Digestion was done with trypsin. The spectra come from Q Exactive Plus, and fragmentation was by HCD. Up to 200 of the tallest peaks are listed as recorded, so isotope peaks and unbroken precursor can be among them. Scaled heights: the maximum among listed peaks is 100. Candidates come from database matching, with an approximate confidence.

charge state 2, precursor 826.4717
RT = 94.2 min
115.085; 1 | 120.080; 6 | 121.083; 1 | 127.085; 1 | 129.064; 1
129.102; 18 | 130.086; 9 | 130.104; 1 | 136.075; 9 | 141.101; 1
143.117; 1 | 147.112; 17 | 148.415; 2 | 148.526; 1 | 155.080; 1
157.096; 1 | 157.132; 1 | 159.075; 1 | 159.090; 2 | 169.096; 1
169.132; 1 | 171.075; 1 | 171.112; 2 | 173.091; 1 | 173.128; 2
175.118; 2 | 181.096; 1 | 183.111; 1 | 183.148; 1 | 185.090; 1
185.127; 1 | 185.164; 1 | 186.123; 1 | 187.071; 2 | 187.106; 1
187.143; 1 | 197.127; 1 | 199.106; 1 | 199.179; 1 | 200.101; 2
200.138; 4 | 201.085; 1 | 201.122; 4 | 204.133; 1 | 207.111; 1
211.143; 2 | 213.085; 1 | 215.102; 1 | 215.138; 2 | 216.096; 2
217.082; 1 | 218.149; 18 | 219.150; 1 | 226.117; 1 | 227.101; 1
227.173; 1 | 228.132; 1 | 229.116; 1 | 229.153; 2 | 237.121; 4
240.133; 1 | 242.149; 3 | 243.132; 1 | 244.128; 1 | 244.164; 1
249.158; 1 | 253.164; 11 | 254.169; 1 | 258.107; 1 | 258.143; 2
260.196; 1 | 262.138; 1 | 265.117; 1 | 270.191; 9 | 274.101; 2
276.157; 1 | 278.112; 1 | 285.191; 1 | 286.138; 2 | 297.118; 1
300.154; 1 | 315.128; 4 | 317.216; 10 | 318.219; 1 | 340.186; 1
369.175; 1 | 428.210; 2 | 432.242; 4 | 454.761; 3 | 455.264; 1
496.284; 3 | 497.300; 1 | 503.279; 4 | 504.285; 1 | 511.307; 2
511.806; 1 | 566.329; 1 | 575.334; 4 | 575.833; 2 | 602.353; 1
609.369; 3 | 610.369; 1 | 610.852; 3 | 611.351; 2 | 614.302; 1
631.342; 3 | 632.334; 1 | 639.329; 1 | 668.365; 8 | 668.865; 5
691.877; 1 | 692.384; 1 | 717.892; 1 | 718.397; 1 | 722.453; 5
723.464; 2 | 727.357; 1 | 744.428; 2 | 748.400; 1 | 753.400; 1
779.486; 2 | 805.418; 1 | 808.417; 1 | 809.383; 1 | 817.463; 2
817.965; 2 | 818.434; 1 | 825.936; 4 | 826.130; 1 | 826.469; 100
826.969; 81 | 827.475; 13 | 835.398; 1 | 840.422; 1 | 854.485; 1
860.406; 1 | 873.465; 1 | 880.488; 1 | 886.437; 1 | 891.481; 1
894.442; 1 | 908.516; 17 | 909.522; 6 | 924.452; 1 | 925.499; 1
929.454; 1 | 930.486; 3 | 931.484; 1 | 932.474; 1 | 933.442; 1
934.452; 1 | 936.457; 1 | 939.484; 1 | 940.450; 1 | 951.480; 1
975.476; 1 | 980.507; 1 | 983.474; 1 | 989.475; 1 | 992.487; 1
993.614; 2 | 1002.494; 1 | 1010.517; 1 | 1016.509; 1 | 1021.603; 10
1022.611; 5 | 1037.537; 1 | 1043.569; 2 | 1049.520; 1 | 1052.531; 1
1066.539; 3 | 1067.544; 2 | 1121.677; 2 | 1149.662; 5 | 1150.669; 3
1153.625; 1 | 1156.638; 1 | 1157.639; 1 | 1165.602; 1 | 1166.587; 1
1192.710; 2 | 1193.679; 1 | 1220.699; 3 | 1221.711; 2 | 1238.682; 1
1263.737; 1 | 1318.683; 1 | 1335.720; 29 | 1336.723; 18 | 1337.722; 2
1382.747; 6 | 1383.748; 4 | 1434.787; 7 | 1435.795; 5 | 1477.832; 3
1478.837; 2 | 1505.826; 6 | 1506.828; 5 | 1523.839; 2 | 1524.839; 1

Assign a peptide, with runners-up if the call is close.
LRPELLGEIQADVAK (99%)

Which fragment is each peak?
m/z 826.469: p^2
m/z 826.969: p^2 13C
m/z 1335.720: b12
m/z 129.102: y1-H2O
m/z 218.149: y2
m/z 1336.723: b12 13C
m/z 147.112: y1
m/z 908.516: b8
m/z 827.475: p^2 13C2
m/z 253.164: b2-NH3
m/z 1021.603: b9
m/z 317.216: y3
m/z 270.191: b2
m/z 130.086: y1-NH3
m/z 668.365: b12^2
m/z 1434.787: b13
m/z 1505.826: b14
m/z 1382.747: y13
m/z 909.522: b8 13C
m/z 1506.828: b14 13C
m/z 1435.795: b13 13C
m/z 1149.662: b10
m/z 722.453: b6
m/z 1022.611: b9 13C
m/z 668.865: b12^2 13C
m/z 315.128: int QAD
m/z 432.242: y4
m/z 200.138: y2-H2O
m/z 503.279: y5
m/z 575.334: b10^2
m/z 1383.748: y13 13C
m/z 201.122: y2-NH3
m/z 454.761: b8^2
m/z 930.486: y9
m/z 1220.699: b11
m/z 496.284: b4
m/z 1477.832: a14
m/z 1150.669: b10 13C
m/z 242.149: int IQ
m/z 609.369: b5
m/z 631.342: y6
m/z 610.852: b11^2
m/z 511.307: b9^2
m/z 744.428: y7
m/z 1478.837: a14 13C
m/z 428.210: int GEIQ
m/z 215.138: int EL-CO
m/z 817.965: p-H2O^2 13C
m/z 575.833: b10^2 13C
m/z 286.138: int ADV
m/z 817.463: p-H2O^2
m/z 171.112: int LG
m/z 1221.711: b11 13C
m/z 187.071: int GE
m/z 611.351: b11^2 13C
m/z 1043.569: y10
m/z 200.101: int QA
m/z 1337.722: b12 13C2
m/z 340.186: int PEL
m/z 455.264: b8^2 13C
m/z 691.877: y13^2
m/z 143.117: int LG-CO
m/z 187.106: int DV-CO
m/z 159.075: int GE-CO
m/z 199.179: int LL-CO
m/z 227.101: int PE
m/z 931.484: y9 13C
m/z 215.102: int DV
m/z 639.329: int PELLGE
m/z 718.397: b13^2 13C
m/z 219.150: y2 13C
m/z 199.106: int PE-CO
m/z 717.892: b13^2
m/z 130.104: y1-H2O 13C
m/z 873.465: y8
m/z 227.173: int LL
m/z 243.132: int EL
m/z 300.154: int LGE
m/z 254.169: b2-NH3 13C
m/z 318.219: y3 13C
m/z 504.285: y5 13C
m/z 692.384: y13^2 13C
m/z 891.481: b8-NH3
m/z 1318.683: b12-NH3
m/z 566.329: b10-H2O^2
m/z 511.806: b9^2 13C
m/z 610.369: b5 13C

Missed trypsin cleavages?
There are none.